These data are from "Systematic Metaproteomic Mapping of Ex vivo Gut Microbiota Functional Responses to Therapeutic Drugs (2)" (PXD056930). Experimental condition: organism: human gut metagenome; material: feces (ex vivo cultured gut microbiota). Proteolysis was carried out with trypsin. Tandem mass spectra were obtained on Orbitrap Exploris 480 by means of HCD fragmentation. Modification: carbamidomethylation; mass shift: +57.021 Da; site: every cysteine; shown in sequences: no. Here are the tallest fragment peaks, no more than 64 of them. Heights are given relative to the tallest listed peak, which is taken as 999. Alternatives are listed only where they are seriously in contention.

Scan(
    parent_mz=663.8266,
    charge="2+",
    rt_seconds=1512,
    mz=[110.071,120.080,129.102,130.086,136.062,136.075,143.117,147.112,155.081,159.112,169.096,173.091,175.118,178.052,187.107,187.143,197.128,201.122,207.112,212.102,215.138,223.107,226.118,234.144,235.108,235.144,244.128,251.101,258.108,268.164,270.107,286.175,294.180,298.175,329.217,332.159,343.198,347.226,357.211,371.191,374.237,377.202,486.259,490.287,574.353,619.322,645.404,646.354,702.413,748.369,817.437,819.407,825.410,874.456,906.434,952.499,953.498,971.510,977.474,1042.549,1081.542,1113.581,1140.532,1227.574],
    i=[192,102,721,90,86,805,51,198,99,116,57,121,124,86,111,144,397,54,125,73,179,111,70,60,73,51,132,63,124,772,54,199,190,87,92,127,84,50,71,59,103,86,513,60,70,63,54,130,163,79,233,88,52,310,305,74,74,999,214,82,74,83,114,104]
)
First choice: VSYASAEELTEK
Confidence in the match: 0.99
Error: +2.7 ppm
Intensity explained: 32%
Cleavages seen: 10 of 11
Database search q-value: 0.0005
Fragment annotation:
- 136.075: immonium Y
- 129.102: y1-H2O
- 906.434: y8
- 977.474: y9
- 147.112: y1
- 332.159: b3-H2O
- 159.112: a2
- 1140.532: y10
- 187.107: b2
- 1227.574: y11
- 130.086: y1-NH3
- 819.407: y7
- 377.202: y3
- 748.369: y6
- 619.322: y5
- 490.287: y4
- 169.096: b2-H2O